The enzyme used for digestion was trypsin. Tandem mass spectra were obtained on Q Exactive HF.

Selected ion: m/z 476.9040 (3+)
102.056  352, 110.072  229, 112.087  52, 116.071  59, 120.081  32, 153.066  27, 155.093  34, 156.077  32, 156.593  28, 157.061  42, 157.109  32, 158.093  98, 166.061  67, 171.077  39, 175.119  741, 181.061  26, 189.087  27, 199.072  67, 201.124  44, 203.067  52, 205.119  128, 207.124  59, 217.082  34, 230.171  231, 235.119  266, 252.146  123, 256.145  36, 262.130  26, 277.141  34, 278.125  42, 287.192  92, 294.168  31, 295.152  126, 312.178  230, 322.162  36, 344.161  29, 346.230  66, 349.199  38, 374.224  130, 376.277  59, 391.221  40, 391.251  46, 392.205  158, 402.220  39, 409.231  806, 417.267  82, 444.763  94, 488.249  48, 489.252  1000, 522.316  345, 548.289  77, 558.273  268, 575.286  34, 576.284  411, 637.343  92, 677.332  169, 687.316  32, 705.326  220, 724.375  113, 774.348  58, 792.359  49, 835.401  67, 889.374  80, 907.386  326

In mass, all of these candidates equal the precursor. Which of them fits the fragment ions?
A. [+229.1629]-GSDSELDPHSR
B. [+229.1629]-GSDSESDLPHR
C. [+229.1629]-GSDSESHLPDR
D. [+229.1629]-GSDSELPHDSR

B, peptide [+229.1629]-GSDSESDLPHR.

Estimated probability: 0.99
Peak labels: {"102.056": "imm E", "110.072": "imm H", "112.087": "imm R-NH3", "156.593": "y2++", "157.109": "y1-H2O", "158.093": "y1-NH3", "175.119": "y1", "189.087": "int. SE-CO", "199.072": "int. SE-H2O", "203.067": "int. SD", "205.119": "y3++", "207.124": "int. PH-CO", "217.082": "int. SE", "230.171": "tag ion", "235.119": "int. PH", "287.192": "b1", "294.168": "y2-H2O", "295.152": "y2-NH3", "312.178": "y2", "346.230": "a2", "374.224": "b2", "391.221": "y3-H2O", "392.205": "y3-NH3", "409.231": "y3", "489.252": "b3", "522.316": "y4", "548.289": "a4", "558.273": "b4-H2O", "576.284": "b4", "637.343": "y5", "677.332": "a5", "687.316": "b5-H2O", "705.326": "b5", "724.375": "y6", "774.348": "b6-H2O", "792.359": "b6", "835.401": "y7-H2O", "889.374": "b7-H2O", "907.386": "b7"}